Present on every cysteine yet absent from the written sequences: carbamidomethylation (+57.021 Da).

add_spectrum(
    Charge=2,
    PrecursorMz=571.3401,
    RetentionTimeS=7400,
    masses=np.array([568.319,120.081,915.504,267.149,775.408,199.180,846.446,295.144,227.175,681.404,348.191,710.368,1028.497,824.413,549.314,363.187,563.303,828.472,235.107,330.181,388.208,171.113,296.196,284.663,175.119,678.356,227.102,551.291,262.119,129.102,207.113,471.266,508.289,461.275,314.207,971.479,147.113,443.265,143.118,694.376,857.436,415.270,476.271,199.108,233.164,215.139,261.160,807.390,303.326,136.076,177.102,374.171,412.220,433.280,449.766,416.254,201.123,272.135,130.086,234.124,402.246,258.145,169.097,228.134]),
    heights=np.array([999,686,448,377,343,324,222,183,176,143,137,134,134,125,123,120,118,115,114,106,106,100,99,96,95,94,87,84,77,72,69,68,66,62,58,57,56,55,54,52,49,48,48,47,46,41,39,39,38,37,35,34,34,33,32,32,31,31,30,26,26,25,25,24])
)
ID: LLSFLPPAQR
P(correct): 0.99
Modified residues: none; Chemical formula: C54H88N14O13; Calculated monoisotopic mass: 1140.6655 Da; Bonds covered: 6 of 9; Order taken from the database: P7-Q9
Annotation: 175.119 y1; 471.266 y4; 568.319 y5; 284.663 y5(2+); 681.404 y6; 828.472 y7; 915.504 y8; 227.175 b2; 314.207 b3; 461.275 b4; 551.291 y5-NH3; 296.196 b3-H2O; 443.265 b4-H2O; 199.180 a2; 433.280 a4; 169.097 internal-PA; 201.123 internal-LS; 207.113 internal-SF-CO; 233.164 internal-FL-CO; 235.107 internal-SF; 261.160 internal-FL; 330.181 internal-LSF-H2O; 348.191 internal-LSF; 120.081 F immonium

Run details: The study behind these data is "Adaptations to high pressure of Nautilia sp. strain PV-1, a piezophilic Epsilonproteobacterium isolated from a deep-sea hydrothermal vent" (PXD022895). Origin (species): Nautilia sp. PV-1. Sample conditions: strain: PV-1; material: cells; genome: NZ_CP026530. Peptides were produced with trypsin as the protease. Spectra were acquired on Q Exactive HF.